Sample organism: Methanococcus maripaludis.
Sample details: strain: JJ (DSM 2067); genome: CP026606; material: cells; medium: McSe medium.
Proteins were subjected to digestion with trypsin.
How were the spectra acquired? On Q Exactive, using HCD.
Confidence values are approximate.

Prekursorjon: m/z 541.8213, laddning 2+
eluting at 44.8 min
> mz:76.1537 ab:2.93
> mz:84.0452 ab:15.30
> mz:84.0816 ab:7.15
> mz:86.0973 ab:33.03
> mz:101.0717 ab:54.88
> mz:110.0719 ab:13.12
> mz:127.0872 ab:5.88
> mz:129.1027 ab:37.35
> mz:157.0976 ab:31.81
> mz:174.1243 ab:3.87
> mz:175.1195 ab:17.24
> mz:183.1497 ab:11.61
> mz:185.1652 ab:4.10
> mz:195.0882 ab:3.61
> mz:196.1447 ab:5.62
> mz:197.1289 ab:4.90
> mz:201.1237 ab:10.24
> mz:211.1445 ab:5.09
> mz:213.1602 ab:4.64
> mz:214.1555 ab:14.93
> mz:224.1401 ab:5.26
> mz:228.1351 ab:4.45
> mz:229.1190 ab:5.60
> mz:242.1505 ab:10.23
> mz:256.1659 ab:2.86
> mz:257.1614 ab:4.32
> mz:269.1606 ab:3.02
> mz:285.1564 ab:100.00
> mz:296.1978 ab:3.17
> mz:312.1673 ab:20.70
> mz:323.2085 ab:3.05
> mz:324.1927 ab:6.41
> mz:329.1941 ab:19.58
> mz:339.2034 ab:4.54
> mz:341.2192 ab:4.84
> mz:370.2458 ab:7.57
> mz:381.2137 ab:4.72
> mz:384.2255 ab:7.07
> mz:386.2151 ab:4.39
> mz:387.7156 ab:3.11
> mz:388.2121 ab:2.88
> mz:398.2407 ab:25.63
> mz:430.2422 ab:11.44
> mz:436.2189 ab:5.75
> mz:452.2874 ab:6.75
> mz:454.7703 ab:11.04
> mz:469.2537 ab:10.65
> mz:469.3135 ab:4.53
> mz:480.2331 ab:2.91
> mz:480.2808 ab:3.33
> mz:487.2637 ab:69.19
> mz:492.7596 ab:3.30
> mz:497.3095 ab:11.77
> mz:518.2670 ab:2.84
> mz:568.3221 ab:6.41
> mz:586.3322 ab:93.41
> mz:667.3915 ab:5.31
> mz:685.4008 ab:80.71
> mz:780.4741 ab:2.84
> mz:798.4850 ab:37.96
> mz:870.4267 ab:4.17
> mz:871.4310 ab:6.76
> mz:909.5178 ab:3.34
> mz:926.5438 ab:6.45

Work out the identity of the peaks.
285.1564 is b3 | 586.3322 is y6 | 685.4008 is y7 | 487.2637 is y5 | 101.0717 is Q immonium | 798.4850 is y8 | 129.1027 is a2 | 86.0973 is L/I immonium | 157.0976 is b2 | 398.2407 is b4 | 312.1673 is y3-NH3 | 329.1941 is y3 | 175.1195 is y1 | 84.0452 is Q-NH3 immonium | 214.1555 is internal-QI-CO | 497.3095 is b5 | 430.2422 is y4 | 454.7703 is y9-H2O++ | 469.2537 is y5-H2O | 242.1505 is internal-QI | 370.2458 is a4 | 926.5438 is y9 | 568.3221 is y6-H2O | 667.3915 is y7-H2O | 341.2192 is internal-VQI | 381.2137 is b4-NH3 | 213.1602 is internal-IV | 469.3135 is a5 | 228.1351 is internal-VQ | 257.1614 is a3 | 185.1652 is internal-IV-CO | 909.5178 is y9-NH3 | 480.2808 is b5-NH3 | 256.1659 is internal-VVG | 780.4741 is y8-H2O

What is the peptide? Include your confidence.
GVQIVVGTPGR (confidence 99%)

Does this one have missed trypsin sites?
Count: 0.

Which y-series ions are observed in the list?
y1, y3, y4, y5, y6, y7, y8 and y9.

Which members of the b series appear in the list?
b2, b3, b4 and b5.

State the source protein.
RNA helicase (HNP90_001092, A0A7J9PGI7), residues 121 to 131 (other genes whose proteins hold it: 7).